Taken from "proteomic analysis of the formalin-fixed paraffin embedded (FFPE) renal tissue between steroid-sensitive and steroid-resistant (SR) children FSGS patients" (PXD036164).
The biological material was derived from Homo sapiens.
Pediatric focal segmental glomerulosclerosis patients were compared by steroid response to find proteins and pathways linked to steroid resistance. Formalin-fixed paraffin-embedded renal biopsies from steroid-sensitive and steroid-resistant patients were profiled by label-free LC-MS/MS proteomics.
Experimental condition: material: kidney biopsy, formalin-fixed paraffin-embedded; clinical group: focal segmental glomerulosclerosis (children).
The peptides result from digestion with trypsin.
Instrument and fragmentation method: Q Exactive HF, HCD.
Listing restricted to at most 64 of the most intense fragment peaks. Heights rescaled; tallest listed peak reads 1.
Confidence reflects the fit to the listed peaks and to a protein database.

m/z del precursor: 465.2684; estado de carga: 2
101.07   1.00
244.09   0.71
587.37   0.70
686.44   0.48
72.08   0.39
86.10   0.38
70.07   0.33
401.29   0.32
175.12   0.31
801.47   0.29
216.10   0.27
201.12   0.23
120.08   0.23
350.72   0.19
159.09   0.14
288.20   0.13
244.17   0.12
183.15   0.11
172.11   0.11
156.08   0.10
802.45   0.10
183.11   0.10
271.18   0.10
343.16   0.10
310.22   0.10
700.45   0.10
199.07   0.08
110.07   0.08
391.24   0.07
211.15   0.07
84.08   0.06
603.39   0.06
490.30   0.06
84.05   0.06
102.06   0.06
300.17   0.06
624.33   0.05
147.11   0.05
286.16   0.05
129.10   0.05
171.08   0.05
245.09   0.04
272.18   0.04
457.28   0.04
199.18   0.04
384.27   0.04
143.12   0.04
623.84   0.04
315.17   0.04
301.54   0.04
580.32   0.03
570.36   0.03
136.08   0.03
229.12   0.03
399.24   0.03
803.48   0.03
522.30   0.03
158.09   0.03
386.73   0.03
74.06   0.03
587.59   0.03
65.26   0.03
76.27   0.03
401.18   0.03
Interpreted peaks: 175.12 (y1 +R); 288.20 (y2 +I); 401.29 (y3 +L); 587.37 (y4 +W); 686.44 (y5 +V); 801.47 (y6 +D); 244.09 (b2 +(cam)-AD); 343.16 (b3 +V); 158.09 (y1-NH3); 271.18 (y2-NH3); 101.07 (a1); 216.10 (a2); 315.17 (a3); 272.18 (int. WL-CO); 286.16 (int. VW); 300.17 (int. WL); 399.24 (int. VWL); 72.08 (Imm-V); 86.10 (Imm-L/I); 159.09 (Imm-W)
Suggested sequence: (cam)-ADVWLIR, 85%
Chemical formula: C43H68N12O11
Monoisotopic mass: 928.5131 Da
Mass error: +9.9 ppm
Share of listed intensity explained: 63%
Bonds covered: 6 of 6
Source protein: UDP-glucuronosyltransferase 2B7 (UGT2B7, P16662)
Protein positions: 253-259
Neutral mass: 928.522 Da
Residues whose order the peaks leave open: none